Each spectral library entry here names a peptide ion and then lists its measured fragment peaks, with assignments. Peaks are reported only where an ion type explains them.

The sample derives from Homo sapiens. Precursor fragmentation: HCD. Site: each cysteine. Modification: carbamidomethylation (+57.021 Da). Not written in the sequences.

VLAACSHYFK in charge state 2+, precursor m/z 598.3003
84.081/118 imm(K-NH3)
86.097/662 imm(L/I)
110.072/204 imm(H)
120.081/102 imm(F)
129.103/169 y(1)-H2O
130.086/33 y(1)-NH3
133.043/31 imm(C(cam))
136.076/83 imm(Y)
147.113/150 y(1)
157.134/112 internal-LA-CO
185.129/42 internal-LA
185.165/1000 a(2)
213.160/512 b(2)
284.197/179 b(3)
294.183/40 y(2)
388.162/33 internal-SHY
421.189/36 y(6)²⁺
457.248/77 y(3)
492.226/179 y(8)²⁺
548.767/132 y(9)²⁺
681.338/126 y(5)
841.369/203 y(6)
912.406/268 y(7)
965.433/35 y(8)-H2O
983.439/589 y(8)
1096.523/38 y(9)
Confidence: 99%

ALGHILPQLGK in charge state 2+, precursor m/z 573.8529
110.072/176 imm(H)
129.103/372 y(1)-H2O
130.087/188 y(1)-NH3
147.113/346 y(1)
157.134/902 a(2)
171.113/204 internal-LG
185.129/303 b(2)
195.088/261 internal-GH
204.135/381 y(2)
308.173/253 internal-LGH
317.219/318 y(3)
351.215/350 a(4)
379.210/532 b(4)
453.284/175 y(8)²⁺
464.299/214 a(5)
481.793/300 y(9)²⁺
492.295/486 b(5)
542.331/1000 y(5)
605.378/542 b(6)
655.415/751 y(6)
830.490/186 b(8)
Confidence: 99%